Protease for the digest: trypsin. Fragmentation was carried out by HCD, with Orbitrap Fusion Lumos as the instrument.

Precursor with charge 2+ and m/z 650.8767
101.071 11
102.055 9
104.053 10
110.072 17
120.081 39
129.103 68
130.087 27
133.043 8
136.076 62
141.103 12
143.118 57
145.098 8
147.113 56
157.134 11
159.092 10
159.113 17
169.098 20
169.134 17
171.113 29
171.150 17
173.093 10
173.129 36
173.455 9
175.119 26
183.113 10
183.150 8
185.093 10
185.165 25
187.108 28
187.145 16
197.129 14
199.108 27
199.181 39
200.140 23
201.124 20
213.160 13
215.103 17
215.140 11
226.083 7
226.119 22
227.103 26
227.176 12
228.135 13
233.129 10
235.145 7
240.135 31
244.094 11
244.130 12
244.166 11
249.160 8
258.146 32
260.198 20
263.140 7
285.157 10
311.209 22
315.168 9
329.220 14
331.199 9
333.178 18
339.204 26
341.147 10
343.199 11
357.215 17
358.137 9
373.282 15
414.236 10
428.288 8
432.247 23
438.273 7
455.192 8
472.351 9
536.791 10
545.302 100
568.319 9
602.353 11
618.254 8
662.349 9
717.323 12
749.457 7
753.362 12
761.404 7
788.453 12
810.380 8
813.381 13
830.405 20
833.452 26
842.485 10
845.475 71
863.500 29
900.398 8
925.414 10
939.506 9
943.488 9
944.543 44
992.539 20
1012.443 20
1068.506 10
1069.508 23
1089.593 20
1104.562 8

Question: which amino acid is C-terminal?
That is lysine (K).

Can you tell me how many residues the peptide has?
14 residues in total.

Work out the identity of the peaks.
- 147.11: y1
- 333.18: y3
- 432.25: y4
- 602.35: y6
- 788.45: y8
- 845.48: y9
- 944.54: y10
- 171.11: b2
- 258.15: b3
- 357.22: b4
- 129.10: y1-H2O
- 130.09: y1-NH3
- 315.17: y3-H2O
- 414.24: y4-H2O
- 240.14: b3-H2O
- 339.20: b4-H2O
- 438.27: b5-H2O
- 143.12: a2
- 329.22: a4
- 226.12: internal GSV-H2O
- 244.13: internal GSV
- 343.20: internal GSVV
- 102.06: Imm-E

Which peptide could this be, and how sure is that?
LGSVVGSVAVVGEK
Certainty: 99%

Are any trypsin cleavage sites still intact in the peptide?
No.

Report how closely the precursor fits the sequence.
The computed m/z is 650.8772; the error is therefore -0.7 ppm.